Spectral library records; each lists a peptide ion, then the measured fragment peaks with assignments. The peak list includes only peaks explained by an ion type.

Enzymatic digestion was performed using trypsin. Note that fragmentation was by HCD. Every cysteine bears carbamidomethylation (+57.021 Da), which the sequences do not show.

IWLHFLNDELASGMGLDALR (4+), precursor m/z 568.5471
157.134 8 internal LA-CO
159.077 7 internal AS
159.092 8 imm(W)
175.119 21 y(1)
185.129 7 internal LA
189.070 6 internal GM
272.176 9 a(2)
286.139 6 internal GLD
288.204 6 y(2)
300.171 7 b(2)
357.177 5 internal GLDA
359.121 6 internal NDE
359.240 46 y(3)
457.244 5 y(4)-NH3
474.267 76 y(4)
520.276 14 b(8) 2+
550.313 8 b(4)
584.796 11 b(9) 2+
585.295 13 b(9) 2+ M+1
587.353 20 y(5)
644.372 100 y(6)
697.388 9 b(5)
740.366 7 b(13)-NH3 2+
775.417 10 y(7)
810.467 6 b(6)
832.437 11 y(8)
919.462 17 y(9)
924.523 7 b(7)
1039.540 13 b(8)
1168.573 38 b(9)
1281.673 6 b(10)
Chance of being right: 99%